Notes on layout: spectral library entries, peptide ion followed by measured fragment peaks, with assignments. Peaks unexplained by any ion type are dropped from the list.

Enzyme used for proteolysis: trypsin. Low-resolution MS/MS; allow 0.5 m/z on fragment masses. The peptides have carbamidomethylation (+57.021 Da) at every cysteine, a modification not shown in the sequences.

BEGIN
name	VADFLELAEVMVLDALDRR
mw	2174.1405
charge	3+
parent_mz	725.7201
|ProductMz|rel_int|Annotation|
|:---|:---|:---|
|286.1|44|b3|
|546.2|78|b5|
|547.2|33|b5 M+1|
|659.0|144|y11(2+)|
|675.4|45|b6|
|694.5|195|y12(2+)|
|716.4|142|b13(2+)|
|751.0|158|y13(2+)|
|788.4|28|b7|
|872.3|429|y15(2+)|
|945.8|213|y16(2+)|
|1003.4|999|y17(2+)|
|1038.9|128|y18(2+)|
END
Posterior probability: 99%